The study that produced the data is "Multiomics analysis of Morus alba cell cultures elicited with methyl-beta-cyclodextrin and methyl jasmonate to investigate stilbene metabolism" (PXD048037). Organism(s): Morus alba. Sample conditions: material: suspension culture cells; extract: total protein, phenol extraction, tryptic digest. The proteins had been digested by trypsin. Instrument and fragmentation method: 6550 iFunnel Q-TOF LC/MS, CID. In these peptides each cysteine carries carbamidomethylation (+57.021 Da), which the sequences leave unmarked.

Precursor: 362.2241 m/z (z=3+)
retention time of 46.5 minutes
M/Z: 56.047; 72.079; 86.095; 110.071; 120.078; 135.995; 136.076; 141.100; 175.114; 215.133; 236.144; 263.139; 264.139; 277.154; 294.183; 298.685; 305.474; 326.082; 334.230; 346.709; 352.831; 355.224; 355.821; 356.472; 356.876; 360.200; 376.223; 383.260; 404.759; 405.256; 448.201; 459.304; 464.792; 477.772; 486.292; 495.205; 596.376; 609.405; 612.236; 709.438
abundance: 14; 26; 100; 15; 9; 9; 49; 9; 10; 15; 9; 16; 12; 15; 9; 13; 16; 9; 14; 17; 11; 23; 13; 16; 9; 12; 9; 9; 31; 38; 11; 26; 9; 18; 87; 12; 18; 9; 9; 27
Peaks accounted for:
* 459.304 = y3
* 298.685 = y4^2+
* 709.438 = y5
* 355.224 = y5^2+
* 404.759 = y6^2+
* 486.292 = y7^2+
* 277.154 = b2
* 376.223 = b3
* 346.709 = y5-17^2+
* 477.772 = y7-17^2+
* 263.139 = int YV
* 72.079 = Imm-V
* 86.095 = Imm-L/I
* 110.071 = Imm-H
* 136.076 = Imm-Y
Assignment: LYVIHK[Carbamyl]LR, probability 0.85
Elemental formula: C51H85N15O11 | Calculated mass: 1083.6553 Da | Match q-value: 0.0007 | Protein: U2 small nuclear ribonucleoprotein A (L484_004697, W9S9M5) | Location: 133-140